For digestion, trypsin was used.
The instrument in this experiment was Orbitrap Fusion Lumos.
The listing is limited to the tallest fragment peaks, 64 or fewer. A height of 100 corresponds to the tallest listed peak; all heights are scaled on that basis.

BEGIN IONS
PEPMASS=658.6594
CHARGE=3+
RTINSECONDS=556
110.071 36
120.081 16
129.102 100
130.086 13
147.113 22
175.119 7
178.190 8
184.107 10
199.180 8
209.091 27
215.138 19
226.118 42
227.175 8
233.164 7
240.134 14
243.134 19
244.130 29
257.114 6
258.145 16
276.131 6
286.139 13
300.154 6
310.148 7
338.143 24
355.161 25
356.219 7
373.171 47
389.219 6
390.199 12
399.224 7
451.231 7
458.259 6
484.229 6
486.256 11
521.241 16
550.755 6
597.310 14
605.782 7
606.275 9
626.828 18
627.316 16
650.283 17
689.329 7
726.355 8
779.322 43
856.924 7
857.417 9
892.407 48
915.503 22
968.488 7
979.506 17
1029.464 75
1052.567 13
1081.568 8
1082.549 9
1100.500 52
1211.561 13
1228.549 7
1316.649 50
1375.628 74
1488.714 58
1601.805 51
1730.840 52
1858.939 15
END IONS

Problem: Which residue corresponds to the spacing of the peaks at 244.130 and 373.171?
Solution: They sit 129.041 apart, and that matches glutamate (E) (residue mass 129.043).

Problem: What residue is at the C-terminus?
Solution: Lysine (K)

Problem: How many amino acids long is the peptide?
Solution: Peptide length = 16 residues.

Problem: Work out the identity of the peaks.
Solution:
| m/z | ion |
|---|---|
| 110.071 | imm. H |
| 120.081 | imm. F |
| 129.102 | y1-H2O |
| 130.086 | y1-NH3 |
| 147.113 | y1 |
| 199.180 | internal II-CO |
| 215.138 | internal EI-CO |
| 226.118 | b2-H2O |
| 227.175 | internal II |
| 243.134 | internal EI |
| 244.130 | b2 |
| 258.145 | y2-H2O |
| 355.161 | b3-H2O |
| 356.219 | internal EII |
| 373.171 | b3 |
| 389.219 | internal IFQ |
| 390.199 | y3 |
| 451.231 | internal AHIE |
| 458.259 | a4 |
| 484.229 | internal FQAH |
| 486.256 | b4 |
| 521.241 | y4 |
| 550.755 | y9^2+ |
| 605.782 | y10-H2O^2+ |
| 606.275 | y10-NH3^2+ |
| 650.283 | y5 |
| 779.322 | y6 |
| 856.924 | y14-H2O^2+ |
| 857.417 | y14-NH3^2+ |
| 892.407 | y7 |
| 1029.464 | y8 |
| 1082.549 | b9 |
| 1100.500 | y9 |
| 1228.549 | y10 |
| 1375.628 | y11 |
| 1488.714 | y12 |
| 1601.805 | y13 |
| 1730.840 | y14 |
| 1858.939 | y15 |

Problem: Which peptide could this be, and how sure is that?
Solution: DKEIIFQAHIEEMNEK
Match confidence: almost certain, 99%